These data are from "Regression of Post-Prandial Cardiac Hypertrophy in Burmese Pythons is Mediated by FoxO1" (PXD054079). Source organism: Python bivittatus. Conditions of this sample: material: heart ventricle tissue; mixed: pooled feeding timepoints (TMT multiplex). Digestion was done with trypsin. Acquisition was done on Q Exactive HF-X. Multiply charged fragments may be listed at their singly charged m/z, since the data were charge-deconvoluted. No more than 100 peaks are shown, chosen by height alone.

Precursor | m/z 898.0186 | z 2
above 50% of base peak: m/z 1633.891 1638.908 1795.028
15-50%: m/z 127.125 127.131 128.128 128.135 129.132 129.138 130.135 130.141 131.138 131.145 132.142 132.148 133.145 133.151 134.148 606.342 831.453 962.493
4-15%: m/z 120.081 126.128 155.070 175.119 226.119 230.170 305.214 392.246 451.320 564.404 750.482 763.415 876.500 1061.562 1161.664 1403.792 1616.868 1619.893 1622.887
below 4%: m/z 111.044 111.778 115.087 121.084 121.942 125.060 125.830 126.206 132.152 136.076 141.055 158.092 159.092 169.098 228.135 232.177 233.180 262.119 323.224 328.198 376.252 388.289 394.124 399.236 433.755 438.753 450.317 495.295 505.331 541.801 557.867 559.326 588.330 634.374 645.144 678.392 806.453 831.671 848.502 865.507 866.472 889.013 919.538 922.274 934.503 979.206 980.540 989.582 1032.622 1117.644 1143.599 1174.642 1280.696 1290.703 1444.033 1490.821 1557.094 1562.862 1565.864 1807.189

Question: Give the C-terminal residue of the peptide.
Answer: That is arginine (R).

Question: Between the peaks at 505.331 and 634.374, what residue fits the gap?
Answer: The gap is 129.043, which matches glutamate (E), residue mass 129.043.

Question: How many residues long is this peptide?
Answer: Residues: 13.

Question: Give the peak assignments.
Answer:
175.12	y1 +R
678.39	y6
806.45	y7 +Q
919.54	y8 +I
1032.62	y9 +L
1161.66	y10 +E
1290.70	y11 +E
1403.79	y12 +L
392.25	b1 +(tmtpro)-S
505.33	b2 +L
634.37	b3 +E
763.42	b4 +E
876.50	b5 +L
989.58	b6 +I
1117.64	b7 +Q
1280.70	b8 +Y
158.09	y1-NH3
328.20	y3-NH3
399.24	y4-NH3
848.50	a5
889.01	precursor-H2O++
1795.03	precursor
136.08	immonium Y
305.21	whole tag
126.13	tag reporter
127.13	tag reporter
127.13	tag reporter
128.13	tag reporter
128.14	tag reporter
129.13	tag reporter
129.14	tag reporter
130.14	tag reporter
130.14	tag reporter
131.14	tag reporter
131.15	tag reporter
132.14	tag reporter
132.15	tag reporter
132.15	tag reporter
133.15	tag reporter
133.15	tag reporter
134.15	tag reporter

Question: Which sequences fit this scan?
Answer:
- (tmtpro)-SLEELIQYVAGLR | high, 99%

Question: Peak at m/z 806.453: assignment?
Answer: m/z 806.453 = y7; the last 7 residues (QYVAGLR), charge 1+.

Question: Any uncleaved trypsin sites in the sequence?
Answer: None.